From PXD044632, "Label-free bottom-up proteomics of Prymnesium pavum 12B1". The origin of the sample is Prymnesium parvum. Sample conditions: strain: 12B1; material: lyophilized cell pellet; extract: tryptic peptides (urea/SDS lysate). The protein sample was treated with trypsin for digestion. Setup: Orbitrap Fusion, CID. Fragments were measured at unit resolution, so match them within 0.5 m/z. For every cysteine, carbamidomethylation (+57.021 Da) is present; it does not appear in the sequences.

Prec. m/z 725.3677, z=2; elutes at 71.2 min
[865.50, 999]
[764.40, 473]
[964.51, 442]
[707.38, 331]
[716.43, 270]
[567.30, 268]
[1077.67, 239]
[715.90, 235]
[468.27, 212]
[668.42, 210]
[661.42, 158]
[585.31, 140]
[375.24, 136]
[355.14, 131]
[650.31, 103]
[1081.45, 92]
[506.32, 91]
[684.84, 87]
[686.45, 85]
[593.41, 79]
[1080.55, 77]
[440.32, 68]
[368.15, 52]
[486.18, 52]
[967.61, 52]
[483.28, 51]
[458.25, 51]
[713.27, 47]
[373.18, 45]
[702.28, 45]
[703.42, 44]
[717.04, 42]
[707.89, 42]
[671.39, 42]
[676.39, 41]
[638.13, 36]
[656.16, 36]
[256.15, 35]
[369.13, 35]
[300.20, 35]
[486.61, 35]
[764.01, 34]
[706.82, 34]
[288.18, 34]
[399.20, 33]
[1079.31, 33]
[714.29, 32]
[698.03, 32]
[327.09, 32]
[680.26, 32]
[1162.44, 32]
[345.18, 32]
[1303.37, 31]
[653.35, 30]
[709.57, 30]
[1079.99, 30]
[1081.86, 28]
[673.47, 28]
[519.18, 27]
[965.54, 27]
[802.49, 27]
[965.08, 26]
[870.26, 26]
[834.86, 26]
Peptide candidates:
1) EGSVLVTGNSMSLR (confidence 99%)
Modifications: none | Calculated mass: 1448.7293 Da | Mass error: -5.8 ppm | Matched intensity: 68% | Bonds covered: 9 of 13 | Source protein: Uncharacterized protein (AB1Y20_012038, A0AB34IQX5) | Residues the ladder does not order: E1-V4, L13-R14
Fragment annotation:
  256.15 b(3)-H2O
  288.18 y(2)
  345.18 a(4)
  355.14 b(4)-H2O
  373.18 b(4)
  375.24 y(3)
  458.25 a(5)
  468.27 b(5)-H2O
  486.18 b(5)
  506.32 y(4)
  567.30 b(6)-H2O
  585.31 b(6)
  593.41 y(5)
  668.42 b(7)-H2O
  686.45 b(7)
  707.38 y(6)
  716.43 precursor-H2O++
  764.40 y(7)
  865.50 y(8)
  964.51 y(9)
  1077.67 y(10)
  1162.44 b(12)